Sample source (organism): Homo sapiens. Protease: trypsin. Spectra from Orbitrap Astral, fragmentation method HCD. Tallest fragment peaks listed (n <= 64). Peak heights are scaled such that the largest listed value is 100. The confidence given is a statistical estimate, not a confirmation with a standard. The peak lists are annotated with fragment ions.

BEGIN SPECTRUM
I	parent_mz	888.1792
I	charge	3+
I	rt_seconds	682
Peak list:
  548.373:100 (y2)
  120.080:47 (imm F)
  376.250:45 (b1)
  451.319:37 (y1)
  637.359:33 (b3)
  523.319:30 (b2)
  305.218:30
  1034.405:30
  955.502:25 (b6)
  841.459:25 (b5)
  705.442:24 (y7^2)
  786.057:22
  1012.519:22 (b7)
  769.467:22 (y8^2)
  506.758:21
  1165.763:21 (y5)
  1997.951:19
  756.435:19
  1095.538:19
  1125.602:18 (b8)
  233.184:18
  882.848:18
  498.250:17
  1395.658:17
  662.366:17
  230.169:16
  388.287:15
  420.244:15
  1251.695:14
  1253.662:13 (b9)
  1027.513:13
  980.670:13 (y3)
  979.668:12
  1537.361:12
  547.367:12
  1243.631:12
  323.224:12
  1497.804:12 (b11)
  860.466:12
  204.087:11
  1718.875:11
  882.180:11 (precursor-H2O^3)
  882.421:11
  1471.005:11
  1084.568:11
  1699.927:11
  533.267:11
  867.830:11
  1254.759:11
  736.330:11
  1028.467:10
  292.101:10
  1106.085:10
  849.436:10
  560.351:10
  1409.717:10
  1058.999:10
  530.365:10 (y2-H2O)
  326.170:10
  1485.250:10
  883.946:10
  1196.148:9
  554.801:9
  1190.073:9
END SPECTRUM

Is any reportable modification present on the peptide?
Yes. The peptide carries the following: a TMTpro tag on the N-terminus, a TMTpro tag on K14 and a TMTpro tag on K16.

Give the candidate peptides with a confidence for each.
[TMTpro]-AFNFGNGLQMLGQK[TMTpro]PK[TMTpro]
Reliability: confident